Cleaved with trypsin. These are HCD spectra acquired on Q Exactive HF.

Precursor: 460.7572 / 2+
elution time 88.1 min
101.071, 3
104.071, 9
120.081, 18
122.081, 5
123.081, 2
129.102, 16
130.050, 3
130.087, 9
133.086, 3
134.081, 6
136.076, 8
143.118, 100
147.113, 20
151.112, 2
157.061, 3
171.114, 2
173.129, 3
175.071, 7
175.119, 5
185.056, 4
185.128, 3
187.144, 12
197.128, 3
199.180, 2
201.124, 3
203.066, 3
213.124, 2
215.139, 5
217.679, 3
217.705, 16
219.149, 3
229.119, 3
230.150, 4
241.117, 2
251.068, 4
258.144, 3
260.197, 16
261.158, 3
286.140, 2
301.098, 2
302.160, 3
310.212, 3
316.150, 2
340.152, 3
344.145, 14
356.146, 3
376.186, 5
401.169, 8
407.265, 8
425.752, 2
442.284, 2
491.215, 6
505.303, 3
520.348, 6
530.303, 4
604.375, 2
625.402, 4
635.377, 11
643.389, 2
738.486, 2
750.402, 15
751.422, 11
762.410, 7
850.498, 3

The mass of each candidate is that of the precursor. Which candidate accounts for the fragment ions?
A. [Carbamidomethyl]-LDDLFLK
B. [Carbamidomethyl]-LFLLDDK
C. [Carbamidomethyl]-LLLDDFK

The peptide is [Carbamidomethyl]-LDDLFLK (A). Count the b and y ions that match: 9 for A, 3 for B and 3 for C.

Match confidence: highly likely, 90%
Peak assignments: 120.081 [imm. F]; 129.102 [y1-18]; 130.087 [y1-17]; 143.118 [a1]; 147.113 [y1]; 171.114 [b1]; 201.124 [int(DL-28)]; 229.119 [int(DL)]; 258.144 [a2]; 260.197 [y2]; 261.158 [int(LF)]; 286.140 [b2]; 344.145 [int(DDL)]; 376.186 [int(DLF)]; 401.169 [b3]; 407.265 [y3]; 491.215 [int(DDLF)]; 520.348 [y4]; 635.377 [y5]; 750.402 [y6]